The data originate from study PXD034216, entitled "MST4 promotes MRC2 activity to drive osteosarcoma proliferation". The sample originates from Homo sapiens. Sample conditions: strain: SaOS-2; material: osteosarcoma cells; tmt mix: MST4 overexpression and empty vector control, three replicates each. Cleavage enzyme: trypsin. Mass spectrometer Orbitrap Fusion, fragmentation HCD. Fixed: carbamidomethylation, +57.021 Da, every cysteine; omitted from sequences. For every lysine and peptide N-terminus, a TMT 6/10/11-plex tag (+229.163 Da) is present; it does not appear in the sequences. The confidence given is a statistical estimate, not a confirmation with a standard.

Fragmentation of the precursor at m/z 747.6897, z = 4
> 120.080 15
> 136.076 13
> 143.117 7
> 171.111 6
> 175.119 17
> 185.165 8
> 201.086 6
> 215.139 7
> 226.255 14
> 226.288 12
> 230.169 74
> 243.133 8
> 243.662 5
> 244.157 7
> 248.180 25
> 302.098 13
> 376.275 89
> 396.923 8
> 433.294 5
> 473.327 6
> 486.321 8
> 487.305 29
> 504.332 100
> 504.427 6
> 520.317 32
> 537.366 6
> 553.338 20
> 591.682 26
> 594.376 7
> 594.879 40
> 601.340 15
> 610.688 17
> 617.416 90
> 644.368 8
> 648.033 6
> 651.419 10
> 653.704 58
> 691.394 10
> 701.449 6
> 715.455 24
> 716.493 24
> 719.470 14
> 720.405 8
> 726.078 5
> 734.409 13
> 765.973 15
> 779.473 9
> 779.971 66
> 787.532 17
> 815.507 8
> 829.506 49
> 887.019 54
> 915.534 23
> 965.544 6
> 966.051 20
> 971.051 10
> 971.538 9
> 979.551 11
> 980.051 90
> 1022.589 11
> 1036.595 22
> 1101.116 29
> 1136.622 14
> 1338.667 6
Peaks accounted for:
y1 +K	376.275
y2 +Q	504.332
y3 +L	617.416
b3++ +KKE	537.366
b4++ +D	594.879
b4+++	396.923
b5++ +L	651.419
b6++ +Q	715.455
b7++ +E	779.971
b7+++	520.317
b8++ +V	829.506
b8+++	553.338
b9++ +D	887.019
b9+++	591.682
b10++ +G	915.534
b10+++	610.688
b11++ +E	980.051
b11+++	653.704
b12++ +I	1036.595
b12+++	691.394
b13++ +E	1101.116
b13+++	734.409
b14++ +A	1136.622
y2-H2O	486.321
y2-NH3	487.305
y2-NH3++	244.157
b11-H2O++	971.051
b11-NH3++	971.538
AV-CO internal	143.117
AV internal	171.111
EA internal	201.086
EI-CO internal	215.139
EI internal	243.133
DGE internal	302.098
intact tag	230.169
Likeliest peptide: KKEDLQEVDGEIEAVLQK, 99%
Molecular formula: C121[13C]16H231N27[15N]4O41 | Theoretical neutral mass: 2986.7362 Da | Matched intensity: 77% | Protein match: Nuclear valosin-containing protein-like (NVL, O15381) | Organism: Homo sapiens | Measured neutral mass: 2986.730 Da | Order not fixed by the main ion series: K1-E3